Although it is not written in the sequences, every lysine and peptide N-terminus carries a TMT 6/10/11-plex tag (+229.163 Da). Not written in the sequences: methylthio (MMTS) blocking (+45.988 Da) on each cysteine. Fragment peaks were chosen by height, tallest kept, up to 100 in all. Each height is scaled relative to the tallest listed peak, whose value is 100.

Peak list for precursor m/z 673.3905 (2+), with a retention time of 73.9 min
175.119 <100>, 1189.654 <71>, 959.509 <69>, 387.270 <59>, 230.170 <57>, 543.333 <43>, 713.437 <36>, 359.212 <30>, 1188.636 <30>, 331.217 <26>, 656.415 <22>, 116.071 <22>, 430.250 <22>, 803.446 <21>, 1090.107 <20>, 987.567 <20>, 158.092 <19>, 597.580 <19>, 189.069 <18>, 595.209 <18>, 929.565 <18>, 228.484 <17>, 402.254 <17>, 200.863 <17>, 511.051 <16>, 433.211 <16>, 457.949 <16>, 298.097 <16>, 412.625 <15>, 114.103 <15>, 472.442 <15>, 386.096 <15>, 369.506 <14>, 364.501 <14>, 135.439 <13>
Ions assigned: 175.119 y1 +R; 387.270 y3 +LV; 803.446 y7; 987.567 y9 +AL; 359.212 b1 +E; 430.250 b2 +A; 543.333 b3 +L; 656.415 b4 +L; 713.437 b5 +G; 959.509 b7 +MD; 158.092 y1-17; 331.217 a1; 402.254 a2; 189.069 int. GM; 230.170 cleaved tag
Call: EALLGMDLVR 99%
Monoisotopic mass: 1344.7638 Da
Mass error: +2.0 ppm

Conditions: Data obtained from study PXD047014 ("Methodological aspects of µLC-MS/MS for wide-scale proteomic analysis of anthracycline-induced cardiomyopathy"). organism=Oryctolagus cuniculus. Sample details: strain: New Zealand White; material: left ventricular myocardium; tmt channels: daunorubicin-treated and saline control, 3 animals each. Proteins were proteolysed with trypsin. Fragmentation by HCD; spectra measured on Q Exactive.